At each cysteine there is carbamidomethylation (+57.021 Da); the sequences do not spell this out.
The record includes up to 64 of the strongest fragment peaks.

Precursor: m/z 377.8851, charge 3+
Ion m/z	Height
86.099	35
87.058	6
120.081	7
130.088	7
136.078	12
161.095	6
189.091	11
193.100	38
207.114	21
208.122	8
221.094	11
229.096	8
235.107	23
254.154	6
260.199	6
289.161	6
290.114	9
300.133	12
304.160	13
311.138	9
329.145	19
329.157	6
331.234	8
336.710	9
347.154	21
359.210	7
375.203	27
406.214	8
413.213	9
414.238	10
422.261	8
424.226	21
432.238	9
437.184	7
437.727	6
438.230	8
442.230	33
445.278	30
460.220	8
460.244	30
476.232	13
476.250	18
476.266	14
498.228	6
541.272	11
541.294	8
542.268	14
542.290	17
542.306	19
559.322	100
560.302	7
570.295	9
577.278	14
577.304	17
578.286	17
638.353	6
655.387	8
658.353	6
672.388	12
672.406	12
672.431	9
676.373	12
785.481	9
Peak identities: y2 at 260.20 | y3 at 331.23 | y4 at 445.28 | y5 at 559.32 | y6 at 672.41 | y6++ at 336.71 | y7 at 785.48 | b2 at 189.09 | b4 at 347.15 | b5 at 460.24 | y1-NH3 at 130.09 | y5-NH3 at 542.29 | y6-NH3 at 655.39 | b4-H2O at 329.15 | b5-H2O at 442.23 | a2 at 161.10 | internal NN at 229.10 | internal NNA at 300.13 | internal LNNA at 413.21 | immonium L/I at 86.10
First choice: STGTLLNNAIK
Confidence: almost certain
Calculated monoisotopic mass: 1130.6295 Da; Cleavages seen: 7 of 10; From protein: Alpha-2-macroglobulin (A2M, Q7SIH1); Location: 1119-1129; Protein's organism: Bos taurus

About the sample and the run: Biological source: Homo sapiens. The digest was prepared with trypsin. Instrument used: TripleTOF 5600.